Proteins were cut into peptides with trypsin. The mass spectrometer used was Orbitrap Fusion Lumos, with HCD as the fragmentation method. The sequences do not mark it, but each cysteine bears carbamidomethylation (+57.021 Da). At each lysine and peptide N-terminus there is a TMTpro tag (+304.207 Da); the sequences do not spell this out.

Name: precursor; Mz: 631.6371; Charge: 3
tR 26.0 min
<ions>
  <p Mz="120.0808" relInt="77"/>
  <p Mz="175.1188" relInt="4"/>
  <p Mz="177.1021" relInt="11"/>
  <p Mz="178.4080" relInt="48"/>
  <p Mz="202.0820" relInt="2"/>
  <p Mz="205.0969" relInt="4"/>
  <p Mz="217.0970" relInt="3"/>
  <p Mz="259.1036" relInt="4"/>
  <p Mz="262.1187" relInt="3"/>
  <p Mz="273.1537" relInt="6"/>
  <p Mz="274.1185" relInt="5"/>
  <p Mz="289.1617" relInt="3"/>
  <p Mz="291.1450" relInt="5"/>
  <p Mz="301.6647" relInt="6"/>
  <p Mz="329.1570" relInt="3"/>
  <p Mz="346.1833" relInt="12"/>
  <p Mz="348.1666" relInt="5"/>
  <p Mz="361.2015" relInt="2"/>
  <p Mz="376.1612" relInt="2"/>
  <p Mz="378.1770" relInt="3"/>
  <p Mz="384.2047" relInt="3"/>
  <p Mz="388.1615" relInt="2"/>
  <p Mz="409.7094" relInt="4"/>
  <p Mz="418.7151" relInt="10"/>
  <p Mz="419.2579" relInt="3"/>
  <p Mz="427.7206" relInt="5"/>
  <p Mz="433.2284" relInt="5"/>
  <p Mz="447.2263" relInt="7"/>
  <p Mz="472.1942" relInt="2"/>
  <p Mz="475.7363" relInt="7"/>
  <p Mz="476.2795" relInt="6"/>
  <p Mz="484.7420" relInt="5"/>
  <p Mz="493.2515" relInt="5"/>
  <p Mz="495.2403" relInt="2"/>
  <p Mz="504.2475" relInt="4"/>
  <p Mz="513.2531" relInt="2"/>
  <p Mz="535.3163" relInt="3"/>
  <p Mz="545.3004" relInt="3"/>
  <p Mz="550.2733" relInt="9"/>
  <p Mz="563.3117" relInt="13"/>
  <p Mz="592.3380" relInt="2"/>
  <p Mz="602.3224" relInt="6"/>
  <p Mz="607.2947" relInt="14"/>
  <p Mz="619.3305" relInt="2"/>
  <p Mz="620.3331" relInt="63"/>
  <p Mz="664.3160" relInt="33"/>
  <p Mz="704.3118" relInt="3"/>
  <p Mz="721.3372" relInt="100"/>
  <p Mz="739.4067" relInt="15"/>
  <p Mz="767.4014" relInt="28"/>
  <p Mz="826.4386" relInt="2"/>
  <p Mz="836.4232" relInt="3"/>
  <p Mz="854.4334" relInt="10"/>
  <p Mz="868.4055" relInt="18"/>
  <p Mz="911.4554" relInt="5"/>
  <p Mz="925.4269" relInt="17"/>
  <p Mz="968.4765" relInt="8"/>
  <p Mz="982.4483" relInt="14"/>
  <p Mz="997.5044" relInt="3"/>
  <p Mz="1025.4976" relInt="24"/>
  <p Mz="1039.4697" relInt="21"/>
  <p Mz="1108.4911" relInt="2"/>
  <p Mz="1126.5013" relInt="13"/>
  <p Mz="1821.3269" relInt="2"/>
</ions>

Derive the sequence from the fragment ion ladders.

Precursor: m/z 631.6371; charge: 3+; neutral mass: 1891.889 Da.

Stepping through the y ions from the C-terminus, beginning from water plus a proton (19.018):
y1 175.1188: +156.1010 = R
y(n) 289.1617: +114.0429 = a mass that would fit N, or G + G
y(n) 346.1833: +57.0216 = G
y(n) 493.2515: +147.0682 = F
y(n) 550.2733: +57.0218 = G
y(n) 607.2947: +57.0214 = G
y(n) 664.3160: +57.0213 = G
y(n) 721.3372: +57.0212 = G
y(n) 868.4055: +147.0683 = F
y(n) 925.4269: +57.0214 = G
y(n) 982.4483: +57.0214 = G
y(n) 1039.4697: +57.0214 = G
y(n) 1126.5013: +87.0316 = S
What remains between the final y ion and the whole peptide (MH+)? 766.40 = a stretch that the mass alone does not identify

The b ions, taken from the N-terminus, build up from a proton (1.007):
b(n) 419.2579: +418.2506 = a mass that would fit N, or G + G, after taking off the terminal +304.21
b(n) 476.2795: +57.0216 = G
b(n) 563.3117: +87.0322 = S
b(n) 620.3331: +57.0214 = G
b(n) 767.4014: +147.0683 = F
b(n) 854.4334: +87.0320 = S
b(n) 911.4554: +57.0220 = G
b(n) 968.4765: +57.0211 = G
b(n) 1025.4976: +57.0211 = G

The steps fix [gap 418.2506]GSGFSGGGFGGGGFG[gap 114.0429]R, where a mass stands for residues that they leave open.

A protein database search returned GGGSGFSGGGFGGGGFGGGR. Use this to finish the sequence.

[TMTpro]-GG accounts for the 418.2506 gap (calc. 418.250).
GG accounts for the 114.0429 gap (calc. 114.043).
Total: 1891.889 Da calculated, 1891.889 Da from the precursor.

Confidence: 99%
What each peak is: 120.0808 [immonium F], 175.1188 [y1], 177.1021 [internal GF-CO], 202.0820 [internal GGS], 205.0969 [internal GF], 259.1036 [internal GGSG], 262.1187 [internal GGF], 289.1617 [y3], 329.1570 [y4-NH3], 346.1833 [y4], 419.2579 [b2], 476.2795 [b3], 493.2515 [y5], 535.3163 [a4], 545.3004 [b4-H2O], 550.2733 [y6], 563.3117 [b4], 592.3380 [a5], 602.3224 [b5-H2O], 607.2947 [y7], 620.3331 [b5], 664.3160 [y8], 704.3118 [y9-NH3], 721.3372 [y9], 739.4067 [a6], 767.4014 [b6], 826.4386 [a7], 836.4232 [b7-H2O], 854.4334 [b7], 868.4055 [y10], 911.4554 [b8], 925.4269 [y11], 968.4765 [b9], 982.4483 [y12], 997.5044 [a10], 1025.4976 [b10], 1039.4697 [y13], 1108.4911 [y14-H2O], 1126.5013 [y14]